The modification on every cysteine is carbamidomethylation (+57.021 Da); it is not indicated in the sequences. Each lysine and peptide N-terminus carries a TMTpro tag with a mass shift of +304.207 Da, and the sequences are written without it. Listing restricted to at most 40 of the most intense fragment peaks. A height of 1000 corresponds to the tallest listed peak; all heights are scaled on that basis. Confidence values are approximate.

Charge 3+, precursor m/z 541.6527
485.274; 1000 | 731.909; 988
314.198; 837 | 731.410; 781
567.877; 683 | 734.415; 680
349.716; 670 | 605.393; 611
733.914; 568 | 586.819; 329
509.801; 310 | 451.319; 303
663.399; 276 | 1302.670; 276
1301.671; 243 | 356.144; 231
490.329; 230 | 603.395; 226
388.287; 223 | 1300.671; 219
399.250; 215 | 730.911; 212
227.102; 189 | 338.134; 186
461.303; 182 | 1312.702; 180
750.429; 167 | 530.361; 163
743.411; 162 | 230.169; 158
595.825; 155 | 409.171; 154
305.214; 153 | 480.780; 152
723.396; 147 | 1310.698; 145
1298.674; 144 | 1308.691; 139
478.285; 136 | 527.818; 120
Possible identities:
  GRQNISPDK (90%)
Chemical formula: C57[13C]14H121N17[15N]4O21; Monoisotopic mass: 1621.9397 Da; Mass error: -2.1 ppm; Bonds covered: 3 of 8; Species: Homo sapiens; Neutral mass: 1621.936 Da
Peak labels: cleaved tag 305.214, y1 451.319, b6++ 480.780, b8++ 586.819, y3 663.399, b4-NH3 743.411, y4 750.429

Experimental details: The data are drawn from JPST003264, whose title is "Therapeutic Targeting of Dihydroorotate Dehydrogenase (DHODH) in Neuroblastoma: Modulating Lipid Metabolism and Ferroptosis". Species sampled: Homo sapiens. The sample: strain: SK-N-BE(2)C; material: cells; medium: DMEM with 10% fetal bovine serum; mixed conditions: Regorafenib vs DMSO vehicle, DHODH shRNA knockdown vs LacZ control; fraction: fraction 7. The sample was digested using trypsin. Peptides were fragmented with HCD and the spectra were recorded on Orbitrap Fusion Lumos.